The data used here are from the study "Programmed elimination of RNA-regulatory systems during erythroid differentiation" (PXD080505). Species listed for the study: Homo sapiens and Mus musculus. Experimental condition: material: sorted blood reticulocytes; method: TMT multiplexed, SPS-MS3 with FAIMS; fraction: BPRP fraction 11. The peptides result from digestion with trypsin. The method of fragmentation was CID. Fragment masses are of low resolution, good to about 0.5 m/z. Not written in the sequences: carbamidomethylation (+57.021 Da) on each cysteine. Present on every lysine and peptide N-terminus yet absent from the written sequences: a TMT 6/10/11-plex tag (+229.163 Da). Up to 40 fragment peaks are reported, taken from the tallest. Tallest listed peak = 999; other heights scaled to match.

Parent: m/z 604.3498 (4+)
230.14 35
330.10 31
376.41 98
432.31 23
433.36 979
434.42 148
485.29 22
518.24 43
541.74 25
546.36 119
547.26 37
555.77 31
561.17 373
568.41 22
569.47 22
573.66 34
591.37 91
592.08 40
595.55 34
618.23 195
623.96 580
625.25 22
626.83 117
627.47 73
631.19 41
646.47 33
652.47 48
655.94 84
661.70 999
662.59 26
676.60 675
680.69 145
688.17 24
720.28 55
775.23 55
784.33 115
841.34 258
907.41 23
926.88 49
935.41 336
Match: VRPLNCIVAVSQNMGIGK (high)
Modifications: only the fixed ones
Calculated monoisotopic mass: 2413.3703 Da
Share of listed intensity explained: 48%
Neutral mass: 2413.370 Da
Fragment assignments:
- y1+, 376.41
- y2+, 433.36
- y2+ isotope, 434.42
- y3+, 546.36
- y3+ isotope, 547.26
- b8++, 591.37
- b9++, 626.83
- b10++, 676.60
- b12++, 784.33
- b13++, 841.34
- b15++, 935.41